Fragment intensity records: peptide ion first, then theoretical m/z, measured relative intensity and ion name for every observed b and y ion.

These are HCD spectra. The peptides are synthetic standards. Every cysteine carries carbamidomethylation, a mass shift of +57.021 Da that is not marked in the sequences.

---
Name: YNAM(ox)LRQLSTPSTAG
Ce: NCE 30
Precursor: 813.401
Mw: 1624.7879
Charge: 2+
peak_mz: [147.0764, 248.1241, 278.1135, 335.1561, 349.1506, 432.2089, 503.7606, 533.2566, 547.2766, 597.8004, 731.8696, 765.3712, 893.4298, 1006.5139, 1017.5323, 1093.5459, 1130.6165, 1194.5936, 1277.6519, 1348.6890, 1378.6783]
y: [5, 17, 12, 5, 6, 84, 5, 10, 5, 3, 4, 6, 6, 26, 5, 19, 22, 100, 3, 4, 5]
ann: ["y2", "y3", "b2", "y4", "b3", "y5", "b8(2+)", "y6", "b9(2+)", "b10(2+)", "y14(2+)", "b6", "b7", "b8", "y10", "b9", "y11", "b10", "y12", "y13", "b12"]

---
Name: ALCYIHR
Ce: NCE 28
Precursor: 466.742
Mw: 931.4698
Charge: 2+
peak_mz: [175.1190, 185.1284, 294.6663, 312.1779, 345.1591, 374.6816, 425.2619, 431.2236, 508.2224, 588.3253, 621.3065, 748.3559, 758.3654, 861.4399]
y: [16, 19, 1, 18, 15, 61, 23, 25, 3, 52, 1, 100, 3, 3]
ann: ["y1", "b2", "y4(2+)", "y2", "b3", "y5(2+)", "y3", "y6(2+)", "b4", "y4", "b5", "y5", "b6", "y6"]

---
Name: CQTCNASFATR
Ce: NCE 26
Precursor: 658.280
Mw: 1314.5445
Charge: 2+
peak_mz: [175.1190, 276.1666, 289.0965, 347.2037, 390.1442, 494.2722, 514.2349, 550.1748, 578.2642, 581.3042, 652.3413, 735.2549, 766.3842, 926.4149, 1027.4625, 1155.5211]
y: [7, 10, 51, 17, 19, 12, 5, 2, 5, 32, 22, 5, 24, 44, 100, 2]
ann: ["y1", "y2", "b2", "y3", "b3", "y4", "y9(2+)", "b4", "y10(2+)", "y5", "y6", "b6", "y7", "y8", "y9", "y10"]

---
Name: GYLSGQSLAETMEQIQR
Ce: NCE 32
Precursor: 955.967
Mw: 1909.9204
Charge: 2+
peak_mz: [175.1190, 221.0921, 303.1775, 334.1761, 416.2616, 421.2082, 544.3202, 673.3628, 804.4033, 905.4509, 1034.4935, 1105.5306, 1218.6147, 1305.6467, 1433.7053, 1490.7268, 1577.7588]
y: [16, 26, 14, 14, 11, 5, 20, 12, 17, 46, 56, 100, 42, 69, 15, 26, 30]
ann: ["y1", "b2", "y2", "b3", "y3", "b4", "y4", "y5", "y6", "y7", "y8", "y9", "y10", "y11", "y12", "y13", "y14"]

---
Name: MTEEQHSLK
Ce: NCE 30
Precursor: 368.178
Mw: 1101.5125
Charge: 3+
peak_mz: [147.1128, 260.1969, 347.2289, 484.2878, 486.2433, 741.3890]
y: [100, 16, 36, 53, 22, 51]
ann: ["y1", "y2", "y3", "y4", "y8(2+)", "y6"]

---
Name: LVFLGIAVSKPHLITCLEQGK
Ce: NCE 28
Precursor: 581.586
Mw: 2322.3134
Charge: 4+
peak_mz: [147.1128, 204.1343, 213.1598, 332.1928, 360.2282, 530.3337, 537.2958, 560.9749, 617.6768, 648.3425, 655.3715, 704.3942, 737.4171, 755.9059, 805.4402, 835.3978, 840.9587, 897.5007, 926.0115, 948.4819, 982.5535]
y: [10, 4, 54, 6, 6, 5, 4, 4, 40, 6, 24, 100, 26, 20, 32, 15, 71, 11, 56, 8, 6]
ann: ["y1", "y2", "b2", "y3", "b3", "b5", "y14(3+)", "y15(3+)", "y17(3+)", "y11(2+)", "y18(3+)", "y19(3+)", "y20(3+)", "y13(2+)", "y14(2+)", "y7", "y15(2+)", "y16(2+)", "y17(2+)", "y8", "y18(2+)"]

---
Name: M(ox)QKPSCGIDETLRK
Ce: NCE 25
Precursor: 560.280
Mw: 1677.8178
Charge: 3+
peak_mz: [147.1128, 259.1765, 276.1013, 303.2139, 323.6978, 374.6595, 381.2112, 403.1702, 404.1962, 416.2980, 437.7533, 459.7122, 466.2640, 517.2257, 517.3456, 546.2793, 581.7470, 638.3217, 646.3882, 702.3692, 748.3116, 761.4152, 766.3985, 766.8634, 805.3331, 874.4993, 918.4172, 931.5208, 1033.4441]
y: [17, 8, 24, 5, 22, 8, 25, 29, 5, 12, 8, 17, 18, 24, 29, 15, 7, 100, 23, 56, 8, 100, 8, 12, 35, 5, 9, 11, 9]
ann: ["y1", "y4(2+)", "b2", "y2", "y5(2+)", "b6(2+)", "y6(2+)", "b7(2+)", "b3", "y3", "y7(2+)", "b8(2+)", "y8(2+)", "b9(2+)", "y4", "y9(2+)", "b10(2+)", "y11(2+)", "y5", "y12(2+)", "b6", "y6", "y13(2+)", "b13(2+)", "b7", "y7", "b8", "y8", "b9"]

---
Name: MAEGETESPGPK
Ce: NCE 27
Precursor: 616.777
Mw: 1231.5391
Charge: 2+
peak_mz: [203.0849, 244.1656, 301.1870, 332.1275, 358.1847, 389.1489, 398.2398, 451.2167, 485.2718, 515.7380, 518.1915, 551.2566, 614.3144, 619.2392, 715.3621, 748.2818, 835.3138, 844.4047, 901.4261, 1030.4688, 1101.5059]
y: [75, 4, 3, 28, 2, 5, 26, 1, 30, 11, 7, 9, 22, 2, 59, 2, 2, 21, 100, 87, 33]
ann: ["b2", "y2", "y3", "b3", "y7(2+)", "b4", "y4", "y9(2+)", "y5", "y10(2+)", "b5", "y11(2+)", "y6", "b6", "y7", "b7", "b8", "y8", "y9", "y10", "y11"]

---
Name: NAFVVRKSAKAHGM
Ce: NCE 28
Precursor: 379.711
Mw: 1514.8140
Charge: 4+
peak_mz: [150.0583, 186.0873, 207.0798, 307.6576, 329.1835, 344.1387, 351.1736, 362.2063, 395.2291, 415.1758, 437.2544, 444.2519, 467.9310, 493.2716, 542.8058, 592.3400, 614.3079, 665.8743]
y: [17, 4, 11, 2, 4, 6, 5, 29, 100, 6, 12, 42, 16, 4, 35, 34, 3, 5]
ann: ["y1", "b2", "y2", "y6(2+)", "y9(3+)", "y3", "y7(2+)", "y10(3+)", "y11(3+)", "y4", "b12(3+)", "y12(3+)", "y13(3+)", "y9(2+)", "y10(2+)", "y11(2+)", "y6", "y12(2+)"]

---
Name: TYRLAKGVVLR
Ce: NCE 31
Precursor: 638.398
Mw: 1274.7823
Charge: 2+
peak_mz: [175.1190, 265.1183, 421.2194, 506.3429, 543.3613, 671.4563, 742.4934, 855.5775, 1101.6779]
y: [100, 13, 23, 16, 18, 14, 21, 34, 39]
ann: ["y1", "b2", "b3", "y9(2+)", "y5", "y6", "y7", "y8", "b10"]